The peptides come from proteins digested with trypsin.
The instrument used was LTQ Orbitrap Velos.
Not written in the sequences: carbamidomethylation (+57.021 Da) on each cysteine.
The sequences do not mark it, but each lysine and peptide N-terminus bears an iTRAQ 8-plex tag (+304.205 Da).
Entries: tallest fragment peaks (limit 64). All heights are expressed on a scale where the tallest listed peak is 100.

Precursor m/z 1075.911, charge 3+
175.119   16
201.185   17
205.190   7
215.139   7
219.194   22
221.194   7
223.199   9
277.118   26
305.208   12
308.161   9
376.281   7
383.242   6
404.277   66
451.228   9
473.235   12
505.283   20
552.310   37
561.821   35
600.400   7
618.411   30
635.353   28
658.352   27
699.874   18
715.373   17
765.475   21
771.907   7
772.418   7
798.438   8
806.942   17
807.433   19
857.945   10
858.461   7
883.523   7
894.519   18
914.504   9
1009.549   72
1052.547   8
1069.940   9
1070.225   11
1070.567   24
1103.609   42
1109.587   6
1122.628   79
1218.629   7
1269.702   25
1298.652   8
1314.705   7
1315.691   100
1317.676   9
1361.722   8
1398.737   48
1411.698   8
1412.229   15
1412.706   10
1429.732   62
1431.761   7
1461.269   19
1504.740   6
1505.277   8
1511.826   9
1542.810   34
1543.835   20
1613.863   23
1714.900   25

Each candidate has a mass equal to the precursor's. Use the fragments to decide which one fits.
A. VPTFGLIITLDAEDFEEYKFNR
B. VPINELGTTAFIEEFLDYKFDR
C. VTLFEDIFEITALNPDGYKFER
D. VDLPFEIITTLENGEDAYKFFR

C
Matches among the b and y ions: 2 for A, 2 for B, 27 for C and 2 for D.

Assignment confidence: 99%
Fragment assignments:
- y8, 1315.691
- b7, 1122.628
- b6, 1009.549
- b1, 404.277
- y9, 1429.732
- b9, 1398.737
- y6, 1103.609
- y6^2, 552.310
- y10, 1542.810
- b3, 618.411
- y8^2, 658.352
- int. FE, 277.118
- y12, 1714.900
- b8, 1269.702
- parent-17^3 13C, 1070.567
- y11, 1613.863
- b4, 765.475
- y11^2, 807.433
- b5, 894.519
- y9^2, 715.373
- y1, 175.119
- parent-17^3, 1070.225
- y9-17, 1412.706
- y12^2, 857.945
- y3, 451.228
- b10, 1511.826
- y13^2, 914.504
- y11-18^2, 798.438
- y15^2, 1052.547
- y8-17, 1298.652
- y10^2, 771.907
- a1, 376.281
- b3-18, 600.400
- int. TL, 215.139
- y7, 1218.629
- y4, 883.523